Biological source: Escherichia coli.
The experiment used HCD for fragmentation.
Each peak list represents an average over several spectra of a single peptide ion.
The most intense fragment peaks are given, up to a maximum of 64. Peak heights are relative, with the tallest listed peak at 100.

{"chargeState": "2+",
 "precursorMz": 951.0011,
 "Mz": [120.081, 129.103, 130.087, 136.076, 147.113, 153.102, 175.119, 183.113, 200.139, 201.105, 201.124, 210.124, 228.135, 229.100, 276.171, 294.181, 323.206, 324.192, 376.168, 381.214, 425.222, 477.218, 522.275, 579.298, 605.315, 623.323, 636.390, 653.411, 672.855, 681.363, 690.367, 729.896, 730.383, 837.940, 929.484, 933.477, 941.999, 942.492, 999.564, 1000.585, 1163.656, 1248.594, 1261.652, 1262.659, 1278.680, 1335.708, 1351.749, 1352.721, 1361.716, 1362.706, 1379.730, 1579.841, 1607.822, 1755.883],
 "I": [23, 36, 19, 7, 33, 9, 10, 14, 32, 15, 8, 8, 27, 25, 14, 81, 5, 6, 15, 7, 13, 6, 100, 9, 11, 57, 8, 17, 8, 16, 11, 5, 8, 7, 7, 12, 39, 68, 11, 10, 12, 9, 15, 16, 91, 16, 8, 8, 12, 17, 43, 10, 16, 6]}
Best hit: QVIGVRPNGLEDTPMFK
Probability correct: 99%
Competing matches: -
Modified residues: none
Calculated mass: 1899.9877 Da
Explained intensity: 87%
Residues whose order the peaks leave open: Q1-V2, I3-R6, P7-E11
Fragment ions: 522.275 [y4], 1278.680 [b12], 294.181 [y2], 942.492 [precursor-NH3++], 623.323 [y5], 1379.730 [b13], 941.999 [precursor-H2O++], 129.103 [y1-H2O], 147.113 [y1], 200.139 [a2], 228.135 [b2], 229.100 [internal PM], 120.081 [imm. F], 130.087 [y1-NH3], 653.411 [b6], 1362.706 [b13-NH3], 681.363 [b13-H2O++], 1262.659 [b12-NH3 isotope], 1607.822 [b15], 1261.652 [b12-NH3], 376.168 [internal PMF], 201.105 [internal PM-CO], 276.171 [y2-H2O], 425.222 [y3], 1361.716 [b13-H2O], 1163.656 [b11], 690.367 [b13++], 605.315 [y5-H2O], 1579.841 [a15], 1248.594 [y11], 636.390 [b6-NH3], 1351.749 [a13], 210.124 [b2-H2O], 730.383 [b14-NH3++], 381.214 [b4-NH3], 477.218 [internal TPMF], 324.192 [b3-NH3], 729.896 [b14-H2O++], 323.206 [b3-H2O]